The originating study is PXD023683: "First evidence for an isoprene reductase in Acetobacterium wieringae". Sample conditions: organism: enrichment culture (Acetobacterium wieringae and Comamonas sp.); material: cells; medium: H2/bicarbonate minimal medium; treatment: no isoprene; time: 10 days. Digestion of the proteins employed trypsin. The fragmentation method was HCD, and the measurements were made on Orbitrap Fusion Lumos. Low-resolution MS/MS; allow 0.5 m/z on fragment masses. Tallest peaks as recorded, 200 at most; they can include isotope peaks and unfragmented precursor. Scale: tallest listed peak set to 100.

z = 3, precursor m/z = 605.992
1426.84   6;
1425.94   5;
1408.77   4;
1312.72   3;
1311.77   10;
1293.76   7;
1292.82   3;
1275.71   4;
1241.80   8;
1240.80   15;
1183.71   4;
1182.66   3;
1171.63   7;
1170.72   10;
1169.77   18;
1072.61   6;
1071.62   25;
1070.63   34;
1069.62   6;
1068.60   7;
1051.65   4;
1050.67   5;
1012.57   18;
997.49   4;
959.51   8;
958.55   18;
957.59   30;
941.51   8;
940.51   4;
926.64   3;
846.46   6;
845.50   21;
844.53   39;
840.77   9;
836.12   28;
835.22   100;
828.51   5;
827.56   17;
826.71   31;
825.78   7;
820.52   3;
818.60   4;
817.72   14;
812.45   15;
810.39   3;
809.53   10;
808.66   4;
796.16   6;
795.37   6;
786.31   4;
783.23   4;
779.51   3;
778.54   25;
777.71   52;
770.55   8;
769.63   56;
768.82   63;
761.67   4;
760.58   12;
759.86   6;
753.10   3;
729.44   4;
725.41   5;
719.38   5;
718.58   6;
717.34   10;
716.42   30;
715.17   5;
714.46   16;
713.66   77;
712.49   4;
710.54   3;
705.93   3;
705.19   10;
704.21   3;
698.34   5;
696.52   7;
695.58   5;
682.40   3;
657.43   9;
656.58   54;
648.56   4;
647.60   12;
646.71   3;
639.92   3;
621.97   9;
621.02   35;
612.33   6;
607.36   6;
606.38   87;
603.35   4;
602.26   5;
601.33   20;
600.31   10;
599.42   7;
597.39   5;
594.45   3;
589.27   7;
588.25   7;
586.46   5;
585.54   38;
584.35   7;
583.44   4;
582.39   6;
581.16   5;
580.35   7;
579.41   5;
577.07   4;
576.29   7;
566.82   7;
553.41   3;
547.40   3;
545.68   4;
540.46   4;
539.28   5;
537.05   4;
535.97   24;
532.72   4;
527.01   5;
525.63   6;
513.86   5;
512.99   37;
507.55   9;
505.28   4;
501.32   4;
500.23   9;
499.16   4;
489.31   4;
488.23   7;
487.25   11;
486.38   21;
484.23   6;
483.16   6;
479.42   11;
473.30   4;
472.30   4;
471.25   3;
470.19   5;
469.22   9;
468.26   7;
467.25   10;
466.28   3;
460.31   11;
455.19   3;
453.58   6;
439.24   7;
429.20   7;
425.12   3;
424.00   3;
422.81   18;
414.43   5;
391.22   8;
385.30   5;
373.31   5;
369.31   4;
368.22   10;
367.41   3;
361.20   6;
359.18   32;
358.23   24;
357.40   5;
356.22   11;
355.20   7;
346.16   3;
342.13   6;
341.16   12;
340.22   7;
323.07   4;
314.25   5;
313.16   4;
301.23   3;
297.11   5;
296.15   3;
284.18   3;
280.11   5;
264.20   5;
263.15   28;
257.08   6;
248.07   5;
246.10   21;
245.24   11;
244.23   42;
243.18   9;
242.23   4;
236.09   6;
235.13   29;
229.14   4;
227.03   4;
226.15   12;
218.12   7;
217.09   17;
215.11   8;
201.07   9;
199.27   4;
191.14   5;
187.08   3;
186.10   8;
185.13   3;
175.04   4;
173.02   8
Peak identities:
244.23	y2 +PK
358.23	y3 +N
486.38	y4 +K
601.33	y5 +D
716.42	y6 +D
844.53	y7 +K
422.81	y7 2+
957.59	y8 +I
479.42	y8 2+
1070.63	y9 +L
535.97	y9 2+
1169.77	y10 +V
585.54	y10 2+
1240.80	y11 +A
621.02	y11 2+
1311.77	y12 +A
656.58	y12 2+
1425.94	y13 +N
713.66	y13 2+
777.71	y14 2+ +Q
835.22	y15 2+ +D
263.15	b2 +FD
391.22	b3 +Q
505.28	b4 +N
576.29	b5 +A
226.15	y2-H2O
647.60	y12-H2O 2+
235.13	a2
602.26	y5 isotope
717.34	y6 isotope
845.50	y7 isotope
958.55	y8 isotope
1071.62	y9 isotope
1170.72	y10 isotope
1241.80	y11 isotope
Candidates, best first:
  FDQNAAVLIKDDKNPK (confident, 99%)
Mods: none | Chemical formula: C80H130N22O26 | Theoretical neutral mass: 1814.9527 Da | Share of listed intensity explained: 41% | Cleavages seen: 14 of 15 | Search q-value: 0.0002